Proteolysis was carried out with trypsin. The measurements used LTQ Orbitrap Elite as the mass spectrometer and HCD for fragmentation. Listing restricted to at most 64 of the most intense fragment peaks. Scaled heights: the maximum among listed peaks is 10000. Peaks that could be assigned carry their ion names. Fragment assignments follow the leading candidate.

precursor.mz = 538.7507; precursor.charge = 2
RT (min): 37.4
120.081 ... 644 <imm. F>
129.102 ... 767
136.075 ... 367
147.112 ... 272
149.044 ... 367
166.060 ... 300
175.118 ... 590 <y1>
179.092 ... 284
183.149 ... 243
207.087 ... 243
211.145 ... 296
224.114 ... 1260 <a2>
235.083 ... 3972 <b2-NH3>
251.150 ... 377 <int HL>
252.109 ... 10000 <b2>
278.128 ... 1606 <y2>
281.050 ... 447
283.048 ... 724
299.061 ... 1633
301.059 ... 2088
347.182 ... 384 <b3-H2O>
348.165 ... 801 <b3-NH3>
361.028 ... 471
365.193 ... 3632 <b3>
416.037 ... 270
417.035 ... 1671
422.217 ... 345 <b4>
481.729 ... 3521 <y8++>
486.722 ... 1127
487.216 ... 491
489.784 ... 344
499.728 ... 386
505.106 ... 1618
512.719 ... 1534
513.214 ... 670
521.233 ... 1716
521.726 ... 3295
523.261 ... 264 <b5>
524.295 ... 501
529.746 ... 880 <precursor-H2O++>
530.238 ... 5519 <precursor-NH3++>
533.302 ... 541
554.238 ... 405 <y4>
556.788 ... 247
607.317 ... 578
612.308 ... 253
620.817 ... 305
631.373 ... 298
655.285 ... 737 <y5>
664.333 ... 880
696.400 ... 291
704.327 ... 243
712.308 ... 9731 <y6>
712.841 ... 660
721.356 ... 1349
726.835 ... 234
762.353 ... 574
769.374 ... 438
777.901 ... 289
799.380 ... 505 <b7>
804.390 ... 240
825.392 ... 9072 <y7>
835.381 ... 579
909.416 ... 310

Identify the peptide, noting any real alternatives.
1. NHLGTFECR - 0.99

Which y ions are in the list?
y1, y2, y4, y5, y6, y7 and y8.